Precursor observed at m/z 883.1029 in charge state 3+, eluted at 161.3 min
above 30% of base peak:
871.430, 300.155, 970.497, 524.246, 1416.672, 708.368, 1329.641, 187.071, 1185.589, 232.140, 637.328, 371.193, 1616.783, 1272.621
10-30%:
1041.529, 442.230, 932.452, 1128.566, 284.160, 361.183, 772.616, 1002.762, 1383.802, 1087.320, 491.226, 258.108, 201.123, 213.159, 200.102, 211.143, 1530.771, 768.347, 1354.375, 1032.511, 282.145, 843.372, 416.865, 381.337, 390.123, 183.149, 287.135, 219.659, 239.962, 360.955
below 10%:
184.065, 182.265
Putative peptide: DALAASGAQFVSLSGSGSAVYALYEGR
ID confidence: 99%
PTMs: none
Molecular formula: C116H179N31O40
Theoretical neutral mass: 2646.2926 Da
Precursor mass error: -2.1 ppm
Protein: 4-diphosphocytidyl-2-C-methyl-D-erythritol kinase (ispE, Q8KCC7)
Location: 234-260
Species: Chlorobaculum tepidum
Residues the ladder does not order: D1-A2, S6-F10, S12-L13, G26-R27
What each peak is: b(2)+ 187.071, int AQ 200.102, int SL 201.123, y(2)+ 232.140, b(3)-H2O+ 282.145, int AASG 287.135, b(3)+ 300.155, y(3)+ 361.183, b(4)+ 371.193, b(5)+ 442.230, y(4)+ 524.246, y(5)+ 637.328, y(6)+ 708.368, b(9)-NH3+ 768.347, y(7)+ 871.430, b(10)+ 932.452, y(8)+ 970.497, y(9)+ 1041.529, y(10)+ 1128.566, y(11)+ 1185.589, y(12)+ 1272.621, y(13)+ 1329.641, y(14)+ 1416.672, y(16)+ 1616.783

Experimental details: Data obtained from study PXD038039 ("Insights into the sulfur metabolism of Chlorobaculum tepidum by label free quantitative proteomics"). In terms of species, the sample is from Chlorobaculum tepidum TLS. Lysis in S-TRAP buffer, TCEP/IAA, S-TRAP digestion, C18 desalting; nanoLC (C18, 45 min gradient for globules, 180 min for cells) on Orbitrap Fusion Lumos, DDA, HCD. Conditions of this sample: material: whole cell lysate; time: 20 hours post incubation. Digestion was done with trypsin. Peptides were fragmented with HCD.